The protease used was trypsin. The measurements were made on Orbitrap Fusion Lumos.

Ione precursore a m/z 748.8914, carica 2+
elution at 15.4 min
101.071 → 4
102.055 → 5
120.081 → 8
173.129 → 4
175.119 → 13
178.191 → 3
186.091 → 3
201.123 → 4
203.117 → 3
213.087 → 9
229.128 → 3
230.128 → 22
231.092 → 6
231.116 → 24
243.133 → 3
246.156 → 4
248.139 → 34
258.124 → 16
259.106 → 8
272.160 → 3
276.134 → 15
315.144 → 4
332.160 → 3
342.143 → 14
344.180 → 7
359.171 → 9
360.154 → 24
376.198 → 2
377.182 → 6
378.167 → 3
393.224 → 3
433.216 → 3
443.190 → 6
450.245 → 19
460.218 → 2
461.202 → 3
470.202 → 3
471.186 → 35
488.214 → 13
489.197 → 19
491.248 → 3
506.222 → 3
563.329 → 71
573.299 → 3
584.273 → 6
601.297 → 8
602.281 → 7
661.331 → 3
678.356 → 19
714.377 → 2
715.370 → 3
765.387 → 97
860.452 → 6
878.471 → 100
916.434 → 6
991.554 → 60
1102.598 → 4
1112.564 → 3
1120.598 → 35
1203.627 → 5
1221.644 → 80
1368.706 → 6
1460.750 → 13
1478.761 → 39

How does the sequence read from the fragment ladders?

Converting the precursor at m/z 748.8914 (2+) to neutral mass gives 1495.768 Da.

y series read C-terminus first; origin at water plus a proton (19.018):
y1 175.119: +156.101 = R
y2 246.156: +71.037 = A
y3 393.224: +147.068 = F
y4 450.245: +57.021 = G
y5 563.329: +113.084 = L/I
y6 678.356: +115.027 = D
y7 765.387: +87.031 = S
y8 878.471: +113.084 = L/I
y9 991.554: +113.083 = L/I
y10 1120.598: +129.044 = E
y11 1221.644: +101.046 = T
y12 1368.706: +147.062 = F
Spacing between the final y ion and MH+: 128.07 = Q

From a start of one proton (1.007), the b ions read from the N-terminal end:
b2 276.134: +275.127 = possibly F + Q, or K + M(+15.99) (order not shown)
b3 377.182: +101.048 = T
b4 506.222: +129.040 = E

This spectrum was matched to QFTELLSDIGFAR, which has a computed mass of 1495.767 Da. The masses do not tell L from I, so that choice is not read from the ladders.

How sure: 99%
Annotated peaks: 101.07 a1+; 102.06 immonium E; 120.08 immonium F; 173.13 internal-LS-CO; 175.12 y1+; 201.12 internal-LS; 229.13 y2-NH3+; 243.13 internal-EL; 246.16 y2+; 248.14 a2+; 258.12 b2-H2O+; 259.11 b2-NH3+; 276.13 b2+; 344.18 internal-TEL; 359.17 b3-H2O+; 360.15 b3-NH3+; 376.20 y3-NH3+; 377.18 b3+; 378.17 internal-FTE; 393.22 y3+; 433.22 y4-NH3+; 450.25 y4+; 488.21 b4-H2O+; 489.20 b4-NH3+; 491.25 internal-FTEL; 506.22 b4+; 563.33 y5+; 601.30 b5-H2O+; 602.28 b5-NH3+; 661.33 y6-NH3+; 678.36 y6+; 714.38 b6-H2O+; 715.37 b6-NH3+; 765.39 y7+; 860.45 y8-H2O+; 878.47 y8+; 916.43 b8-H2O+; 991.55 y9+; 1120.60 y10+; 1203.63 y11-H2O+; 1221.64 y11+; 1368.71 y12+